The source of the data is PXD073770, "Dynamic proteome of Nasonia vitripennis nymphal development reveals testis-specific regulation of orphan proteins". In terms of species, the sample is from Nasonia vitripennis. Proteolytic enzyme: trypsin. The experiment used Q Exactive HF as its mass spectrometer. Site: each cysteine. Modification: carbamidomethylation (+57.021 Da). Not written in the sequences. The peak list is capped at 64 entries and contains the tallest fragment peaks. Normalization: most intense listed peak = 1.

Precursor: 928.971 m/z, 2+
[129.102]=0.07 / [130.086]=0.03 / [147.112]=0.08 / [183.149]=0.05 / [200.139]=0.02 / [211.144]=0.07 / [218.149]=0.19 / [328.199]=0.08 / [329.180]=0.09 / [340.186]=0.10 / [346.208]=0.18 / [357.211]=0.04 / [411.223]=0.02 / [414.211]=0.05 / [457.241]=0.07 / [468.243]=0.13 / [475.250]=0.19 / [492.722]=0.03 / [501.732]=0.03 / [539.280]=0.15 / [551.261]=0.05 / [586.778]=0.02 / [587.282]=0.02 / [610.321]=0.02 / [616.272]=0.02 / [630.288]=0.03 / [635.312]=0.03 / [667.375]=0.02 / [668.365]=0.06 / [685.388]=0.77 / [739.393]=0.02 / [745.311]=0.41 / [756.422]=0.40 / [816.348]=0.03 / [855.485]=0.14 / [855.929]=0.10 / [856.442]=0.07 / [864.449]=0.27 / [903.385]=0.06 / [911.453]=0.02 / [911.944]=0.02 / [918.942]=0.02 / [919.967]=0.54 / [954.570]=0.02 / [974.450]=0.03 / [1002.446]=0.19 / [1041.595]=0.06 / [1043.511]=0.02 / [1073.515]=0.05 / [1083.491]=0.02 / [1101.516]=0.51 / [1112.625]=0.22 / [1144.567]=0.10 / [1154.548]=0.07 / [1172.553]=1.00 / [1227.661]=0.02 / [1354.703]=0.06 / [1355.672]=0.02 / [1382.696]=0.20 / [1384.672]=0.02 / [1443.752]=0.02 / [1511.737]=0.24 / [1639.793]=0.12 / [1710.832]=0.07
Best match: EQRSEDASVVAPIEQAK [0.99]
Modified residues: none
Calculated monoisotopic mass: 1855.9276 Da
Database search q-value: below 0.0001
Source protein: Uncharacterized protein (A0A7M7IMA8)
Order not shown by the fragments: Q2-R3, S4-E5
Matched peaks: 147.112 y1 +K, 218.149 y2 +A, 346.208 y3 +Q, 475.250 y4 +E, 685.388 y6 +PI, 756.422 y7 +A, 855.485 y8 +V, 954.570 y9 +V, 1041.595 y10 +S, 1112.625 y11 +A, 1227.661 y12 +D, 1443.752 y14 +SE, 864.449 y16²⁺ +QR, 414.211 b3 +EQR, 630.288 b5 +SE, 745.311 b6 +D, 816.348 b7 +A, 903.385 b8 +S, 1002.446 b9 +V, 501.732 b9²⁺, 1101.516 b10 +V, 551.261 b10²⁺, 1172.553 b11 +A, 586.778 b11²⁺, 635.312 b12²⁺ +P, 1382.696 b13 +I, 1511.737 b14 +E, 1639.793 b15 +Q, 1710.832 b16 +A, 855.929 b16²⁺, 129.102 y1-H2O, 130.086 y1-NH3, 200.139 y2-H2O, 328.199 y3-H2O, 329.180 y3-NH3, 457.241 y4-H2O, 667.375 y6-H2O, 668.365 y6-NH3, 739.393 y7-NH3, 492.722 b9-H2O²⁺, 1083.491 b10-H2O, 1154.548 b11-H2O, 974.450 a9, 1073.515 a10, 1144.567 a11, 1354.703 a13, 919.967 parent-H2O²⁺, 183.149 int PI-CO, 211.144 int PI, 340.186 int PIE, 357.211 int ASVV, 411.223 int APIE, 468.243 int PIEQ, 539.280 int PIEQA, 587.282 b11²⁺+i